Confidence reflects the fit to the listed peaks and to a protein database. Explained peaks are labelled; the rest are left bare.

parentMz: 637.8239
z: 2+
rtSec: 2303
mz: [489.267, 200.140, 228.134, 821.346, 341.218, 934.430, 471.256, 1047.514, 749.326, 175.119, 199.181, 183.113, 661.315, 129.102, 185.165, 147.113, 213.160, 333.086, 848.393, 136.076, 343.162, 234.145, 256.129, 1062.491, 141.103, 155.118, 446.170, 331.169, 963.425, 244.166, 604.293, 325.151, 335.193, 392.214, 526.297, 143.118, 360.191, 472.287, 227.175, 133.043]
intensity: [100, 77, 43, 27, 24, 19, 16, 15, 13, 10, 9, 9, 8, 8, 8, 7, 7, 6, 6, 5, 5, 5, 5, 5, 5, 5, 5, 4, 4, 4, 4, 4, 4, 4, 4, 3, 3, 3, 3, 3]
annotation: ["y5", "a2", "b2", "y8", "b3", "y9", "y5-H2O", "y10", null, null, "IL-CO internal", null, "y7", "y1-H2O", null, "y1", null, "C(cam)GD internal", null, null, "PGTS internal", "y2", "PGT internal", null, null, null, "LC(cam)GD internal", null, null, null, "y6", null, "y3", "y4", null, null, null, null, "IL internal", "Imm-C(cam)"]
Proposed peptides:
1. NILLC(cam)GDPGTSK [firm]
Calculated monoisotopic mass: 1273.6336 Da | Mass error: -0.3 ppm | Matched intensity: 80% | Protein match: DNA replication licensing factor MCM4 (MCM4, P33991) | Residues: 505-516 | Organism: Homo sapiens | Measured neutral mass: 1273.633 Da | Order not fixed by the main ion series: N1-I2

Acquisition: Sample organism: Homo sapiens. Recorded for this sample: clinical group: histologically normal; time: adult; material: CD4+ T cells; extract: basic reversed-phase peptide fractionation; method: basic reversed-phase fractionation, LTQ Orbitrap Elite; fraction: 07. Fragmented by HCD.